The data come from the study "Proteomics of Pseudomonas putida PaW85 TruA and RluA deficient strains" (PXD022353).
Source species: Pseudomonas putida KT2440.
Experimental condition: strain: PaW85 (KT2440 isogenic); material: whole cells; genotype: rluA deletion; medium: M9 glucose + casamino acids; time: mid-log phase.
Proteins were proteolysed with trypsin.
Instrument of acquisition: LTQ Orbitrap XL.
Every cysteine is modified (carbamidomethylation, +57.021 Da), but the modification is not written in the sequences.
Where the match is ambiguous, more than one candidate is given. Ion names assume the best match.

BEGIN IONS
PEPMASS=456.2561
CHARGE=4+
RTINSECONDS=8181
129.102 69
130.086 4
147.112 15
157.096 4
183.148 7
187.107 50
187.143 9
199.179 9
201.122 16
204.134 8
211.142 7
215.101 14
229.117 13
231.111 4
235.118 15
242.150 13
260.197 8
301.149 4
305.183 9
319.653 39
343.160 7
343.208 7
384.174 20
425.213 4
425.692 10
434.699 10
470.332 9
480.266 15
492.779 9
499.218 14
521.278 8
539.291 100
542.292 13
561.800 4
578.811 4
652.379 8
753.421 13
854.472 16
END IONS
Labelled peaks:
147.112 → y1
204.134 → y2
305.183 → y3
539.291 → y5
652.379 → y6
753.421 → y7
854.472 → y8
242.150 → b2
542.292 → b5
129.102 → y1-H2O
130.086 → y1-NH3
187.107 → y2-NH3
521.278 → y5-H2O
425.213 → b4-H2O
183.148 → int IP-CO
201.122 → int VT
211.142 → int IP
215.101 → int DV
229.117 → int ID
235.118 → int PH
301.149 → int NSV
Best hit: LQNSVVIDVTTIPHTGK
Probability: 99%
Chemical formula: C80H136N22O26 | Monoisotopic mass: 1820.9996 Da | Backbone bonds with an ion: 9 of 16 | Protein match: Transcription elongation factor GreA (greA, Q88DU7) | Residues: 71-87